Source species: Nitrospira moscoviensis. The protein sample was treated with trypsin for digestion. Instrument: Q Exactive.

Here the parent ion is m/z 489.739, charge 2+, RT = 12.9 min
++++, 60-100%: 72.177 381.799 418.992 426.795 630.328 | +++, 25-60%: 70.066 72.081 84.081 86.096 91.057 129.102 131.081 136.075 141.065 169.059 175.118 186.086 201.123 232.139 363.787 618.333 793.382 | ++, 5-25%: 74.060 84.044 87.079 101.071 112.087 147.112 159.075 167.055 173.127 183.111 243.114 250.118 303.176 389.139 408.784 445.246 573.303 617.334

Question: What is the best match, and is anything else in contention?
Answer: ANYGQNVGR [99%]

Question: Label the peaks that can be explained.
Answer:
630.328: y(6)
136.075: imm. Y
186.086: b(2)
175.118: y(1)
232.139: y(2)
169.059: b(2)-NH3
72.081: imm. V
793.382: y(7)
101.071: imm. Q
112.087: imm. R-NH3
445.246: y(4)
573.303: y(5)
84.044: imm. Q-NH3
389.139: b(4)-NH3

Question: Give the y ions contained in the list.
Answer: y1, y2, y4, y5, y6 and y7.

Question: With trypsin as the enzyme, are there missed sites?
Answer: Count: 0.

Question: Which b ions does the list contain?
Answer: b2.

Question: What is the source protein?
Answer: Sulfatase-modifying factor enzyme-like domain-containing protein (NITMOv2_0132, A0A0K2G7I8), residues 151 to 159.